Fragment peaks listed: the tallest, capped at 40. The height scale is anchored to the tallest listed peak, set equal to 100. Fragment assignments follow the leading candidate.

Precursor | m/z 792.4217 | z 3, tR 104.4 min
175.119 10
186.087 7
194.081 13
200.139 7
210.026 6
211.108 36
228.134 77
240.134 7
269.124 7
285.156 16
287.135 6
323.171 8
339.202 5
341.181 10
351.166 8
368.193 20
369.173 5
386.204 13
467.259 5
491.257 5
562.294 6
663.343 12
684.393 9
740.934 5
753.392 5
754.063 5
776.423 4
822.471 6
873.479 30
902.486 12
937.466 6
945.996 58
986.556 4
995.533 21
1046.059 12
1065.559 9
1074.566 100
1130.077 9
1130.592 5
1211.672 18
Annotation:
m/z 175.119: y1 +R
m/z 491.257: y5
m/z 562.294: y6 +A
m/z 663.343: y7 +T
m/z 776.423: y8 +L
m/z 873.479: y9 +P
m/z 986.556: y10 +L
m/z 1211.672: y12 +PQ
m/z 684.393: y13(2+) +R
m/z 740.934: y14(2+) +I
m/z 822.471: y15(2+) +Y
m/z 902.486: y16(2+) +C[Carbamidomethyl]
m/z 945.996: y17(2+) +S
m/z 995.533: y18(2+) +V
m/z 1046.059: y19(2+) +T
m/z 1074.566: y20(2+) +G
m/z 228.134: b2 +VQ
m/z 285.156: b3 +G
m/z 386.204: b4 +T
m/z 1065.559: b20(2+)
m/z 323.171: y7-H2O(2+)
m/z 1130.077: y21-NH3(2+)
m/z 211.108: b2-NH3
m/z 368.193: b4-H2O
m/z 369.173: b4-NH3
m/z 467.259: b5-H2O
m/z 200.139: a2
m/z 186.087: internal QG
m/z 269.124: internal QGT-H2O
m/z 287.135: internal QGT
m/z 339.202: internal PQL
Proposed peptide: VQGTVSC[Carbamidomethyl]YIRPQLPLTASSAAR (very high, 99%)
Mods: carbamidomethylation on C7
Theoretical neutral mass: 2374.2427 Da
Share of listed intensity explained: 89%
Backbone bonds with an ion: 17 of 21
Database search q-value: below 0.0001
Protein match: CCHC-type domain-containing protein (LtaPh_3328900, A0A640KSM6)
Position in protein: 342-363
Order not fixed by the main ion series: V1-Q2, P11-Q12, S18-A20

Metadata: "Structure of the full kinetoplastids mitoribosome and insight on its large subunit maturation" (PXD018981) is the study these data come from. Species listed for the study: Leishmania tarentolae and Trypanosoma cruzi cruzi. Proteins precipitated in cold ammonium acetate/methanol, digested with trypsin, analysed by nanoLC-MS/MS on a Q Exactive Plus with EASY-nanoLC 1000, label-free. The peptides result from digestion with trypsin. Tandem mass spectra were obtained by HCD.